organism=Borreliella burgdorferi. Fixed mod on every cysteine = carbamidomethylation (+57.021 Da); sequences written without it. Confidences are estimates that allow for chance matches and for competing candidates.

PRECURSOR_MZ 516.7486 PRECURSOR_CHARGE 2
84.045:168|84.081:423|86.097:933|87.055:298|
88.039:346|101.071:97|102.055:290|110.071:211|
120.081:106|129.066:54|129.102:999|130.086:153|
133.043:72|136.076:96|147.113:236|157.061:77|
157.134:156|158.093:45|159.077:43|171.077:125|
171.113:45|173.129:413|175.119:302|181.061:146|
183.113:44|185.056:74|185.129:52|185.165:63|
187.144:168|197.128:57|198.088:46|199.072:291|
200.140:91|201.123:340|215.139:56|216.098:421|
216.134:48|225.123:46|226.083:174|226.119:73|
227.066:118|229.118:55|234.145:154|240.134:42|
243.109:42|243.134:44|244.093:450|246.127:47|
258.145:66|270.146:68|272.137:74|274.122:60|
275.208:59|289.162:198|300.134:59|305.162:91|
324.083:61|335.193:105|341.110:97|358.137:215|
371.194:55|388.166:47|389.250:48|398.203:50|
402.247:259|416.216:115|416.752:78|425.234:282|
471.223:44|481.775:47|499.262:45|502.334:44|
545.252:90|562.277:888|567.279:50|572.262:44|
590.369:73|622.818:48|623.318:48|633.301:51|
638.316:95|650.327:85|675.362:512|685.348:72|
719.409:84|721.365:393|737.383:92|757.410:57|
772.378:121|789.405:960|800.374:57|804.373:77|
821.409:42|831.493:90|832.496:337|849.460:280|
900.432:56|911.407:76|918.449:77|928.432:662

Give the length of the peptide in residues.
Residue count: 8.

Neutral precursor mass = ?
1031.483 Da, found by subtracting 1.00728 from the m/z and multiplying the difference by 2.

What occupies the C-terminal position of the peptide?
Arginine [R].

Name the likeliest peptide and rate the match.
NENICINR (prob. 0.99)

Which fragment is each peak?
m/z 84.05: immonium E-H2O
m/z 86.10: immonium L/I
m/z 87.06: a1
m/z 102.06: immonium E
m/z 133.04: immonium C(cam)
m/z 158.09: y1-NH3
m/z 175.12: y1
m/z 216.10: a2
m/z 226.08: b2-H2O
m/z 227.07: b2-NH3
m/z 244.09: b2
m/z 272.14: y2-NH3
m/z 289.16: y2
m/z 341.11: b3-NH3
m/z 358.14: b3
m/z 388.17: internal NIC
m/z 402.25: y3
m/z 471.22: b4
m/z 545.25: y4-NH3
m/z 562.28: y4
m/z 675.36: y5
m/z 772.38: y6-NH3
m/z 789.41: y6
m/z 900.43: y7-H2O
m/z 918.45: y7

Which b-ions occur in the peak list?
b2, b3 and b4.

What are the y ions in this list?
y1, y2, y3, y4, y5, y6 and y7.

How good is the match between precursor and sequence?
The error is +0.8 ppm, given a calculated m/z of 516.7482.